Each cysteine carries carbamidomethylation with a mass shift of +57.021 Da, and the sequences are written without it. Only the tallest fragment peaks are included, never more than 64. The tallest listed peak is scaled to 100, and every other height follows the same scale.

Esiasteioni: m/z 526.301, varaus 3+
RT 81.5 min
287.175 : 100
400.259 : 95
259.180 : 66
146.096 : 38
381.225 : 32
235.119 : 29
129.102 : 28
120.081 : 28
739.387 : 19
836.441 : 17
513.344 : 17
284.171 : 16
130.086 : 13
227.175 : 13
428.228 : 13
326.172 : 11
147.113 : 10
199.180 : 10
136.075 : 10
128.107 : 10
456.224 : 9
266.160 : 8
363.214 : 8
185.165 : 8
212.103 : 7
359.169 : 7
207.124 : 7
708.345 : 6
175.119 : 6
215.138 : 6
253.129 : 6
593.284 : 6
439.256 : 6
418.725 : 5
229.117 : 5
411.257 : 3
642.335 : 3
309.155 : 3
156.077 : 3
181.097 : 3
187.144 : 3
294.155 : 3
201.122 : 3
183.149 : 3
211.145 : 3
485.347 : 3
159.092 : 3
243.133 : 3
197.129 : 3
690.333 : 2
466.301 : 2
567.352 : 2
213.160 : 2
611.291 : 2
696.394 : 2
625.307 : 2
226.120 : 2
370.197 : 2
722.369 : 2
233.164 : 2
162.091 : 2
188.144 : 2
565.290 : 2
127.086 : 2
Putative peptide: (+26)-LFLLVEPPNFPHK
Posterior probability: 90%
Theoretical neutral mass: 1575.8813 Da
Matched intensity: 80%
Backbone bonds with an ion: 9 of 12
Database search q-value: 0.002
Protein match: Uncharacterized protein (TDE_1944, Q73LC1)
Location: 66-78
Organism: Treponema denticola
Peak identities:
ion	m/z
b2	287.175
b3	400.259
a2	259.180
y3	381.225
int(PH)	235.119
y1-H2O	129.102
imm(F)	120.081
y6	739.387
y7	836.441
b4	513.344
y2	284.171
y1-NH3	130.086
int(LL)	227.175
int(VEP)	326.172
y1	147.113
int(LL-CO)	199.180
int(PPNF)	456.224
y2-H2O	266.160
y3-H2O	363.214
int(LV-CO)	185.165
int(PN)	212.103
int(PNF)	359.169
int(PH-CO)	207.124
int(PNFPH)	593.284
int(LVEP)	439.256
y7++	418.725
int(VE)	229.117
y5	642.335
int(PPN)	309.155
int(VE-CO)	201.122
a4	485.347
int(PPNFPH)	690.333
int(LV)	213.160
y5-NH3	625.307
y6++	370.197

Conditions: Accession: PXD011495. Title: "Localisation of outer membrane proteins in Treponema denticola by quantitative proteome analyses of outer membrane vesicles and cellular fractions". Sample: Treponema denticola ATCC 35405. Sample conditions: strain: ATCC 35405. Peptides were generated by digestion with trypsin. Instrument: Q Exactive.